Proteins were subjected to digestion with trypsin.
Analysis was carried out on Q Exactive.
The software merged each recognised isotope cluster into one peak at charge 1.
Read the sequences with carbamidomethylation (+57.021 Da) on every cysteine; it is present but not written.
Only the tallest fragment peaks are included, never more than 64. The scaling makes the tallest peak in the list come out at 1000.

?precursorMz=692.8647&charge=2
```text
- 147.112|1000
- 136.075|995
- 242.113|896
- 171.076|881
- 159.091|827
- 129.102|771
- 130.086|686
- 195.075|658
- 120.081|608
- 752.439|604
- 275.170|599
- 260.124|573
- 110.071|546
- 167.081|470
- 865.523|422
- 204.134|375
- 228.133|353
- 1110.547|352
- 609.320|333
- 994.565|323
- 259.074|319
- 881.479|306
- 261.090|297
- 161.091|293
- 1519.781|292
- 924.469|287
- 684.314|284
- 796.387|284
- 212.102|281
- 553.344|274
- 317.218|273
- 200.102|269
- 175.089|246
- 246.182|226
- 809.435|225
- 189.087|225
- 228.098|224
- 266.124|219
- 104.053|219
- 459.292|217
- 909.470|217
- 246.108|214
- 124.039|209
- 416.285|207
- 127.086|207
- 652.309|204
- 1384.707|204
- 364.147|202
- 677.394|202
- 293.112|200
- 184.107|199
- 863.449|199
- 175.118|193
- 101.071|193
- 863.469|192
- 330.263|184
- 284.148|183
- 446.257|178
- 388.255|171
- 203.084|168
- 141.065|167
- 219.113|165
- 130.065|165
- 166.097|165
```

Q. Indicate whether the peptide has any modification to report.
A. No, nothing to report.

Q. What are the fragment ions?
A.
147.11 y1 +K
246.18 y2 +V
416.29 y4 +LG
553.34 y5 +H
752.44 y7 +AQ
865.52 y8 +L
994.57 y9 +E
189.09 b2 +TS
260.12 b3 +A
129.10 y1-H2O
130.09 y1-NH3
171.08 b2-H2O
242.11 b3-H2O
161.09 a2
101.07 Q immonium
104.05 M immonium
110.07 H immonium

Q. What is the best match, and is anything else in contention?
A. {"TSAMELAQHLGVK": "confident"}

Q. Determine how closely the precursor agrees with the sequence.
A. Compared with the calculated m/z (692.8663), the error amounts to -2.3 ppm.

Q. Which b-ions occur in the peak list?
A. b2 and b3.

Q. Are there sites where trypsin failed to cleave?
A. Zero missed sites.